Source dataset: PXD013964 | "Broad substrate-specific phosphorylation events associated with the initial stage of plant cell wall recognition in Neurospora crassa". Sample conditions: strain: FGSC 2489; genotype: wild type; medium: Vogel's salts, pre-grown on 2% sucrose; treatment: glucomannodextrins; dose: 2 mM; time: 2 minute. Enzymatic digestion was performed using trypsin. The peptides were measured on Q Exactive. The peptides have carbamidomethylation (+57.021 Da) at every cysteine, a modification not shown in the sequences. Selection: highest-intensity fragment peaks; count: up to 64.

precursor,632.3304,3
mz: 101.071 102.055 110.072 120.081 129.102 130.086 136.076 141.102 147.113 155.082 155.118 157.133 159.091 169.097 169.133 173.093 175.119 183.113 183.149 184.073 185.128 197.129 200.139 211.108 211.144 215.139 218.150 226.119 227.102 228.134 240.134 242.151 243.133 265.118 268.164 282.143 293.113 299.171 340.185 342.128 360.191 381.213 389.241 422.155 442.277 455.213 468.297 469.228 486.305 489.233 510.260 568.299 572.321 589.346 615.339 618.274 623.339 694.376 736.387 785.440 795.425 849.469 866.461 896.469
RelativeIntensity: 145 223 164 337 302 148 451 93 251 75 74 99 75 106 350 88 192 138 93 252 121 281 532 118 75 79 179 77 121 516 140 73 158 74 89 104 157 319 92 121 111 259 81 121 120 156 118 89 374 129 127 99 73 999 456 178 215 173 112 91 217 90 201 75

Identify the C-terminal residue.
Lysine, K.

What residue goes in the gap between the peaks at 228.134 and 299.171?
The observed gap, 71.037, agrees with the residue mass of alanine (A), 71.037.

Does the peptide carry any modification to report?
Nope.

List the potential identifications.
NLAPVYEELATALEYAK
P(correct): 99%

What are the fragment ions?
147.113 y1 | 218.150 y2 | 381.213 y3 | 510.260 y4 | 623.339 y5 | 694.376 y6 | 795.425 y7 | 866.461 y8 | 228.134 b2 | 299.171 b3 | 129.102 y1-H2O | 130.086 y1-NH3 | 211.108 b2-NH3 | 282.143 b3-NH3 | 200.139 a2 | 268.164 int APV | 360.191 int PVY | 422.155 int YEE | 489.233 int PVYE | 618.274 int PVYEE | 102.055 E immonium | 136.076 Y immonium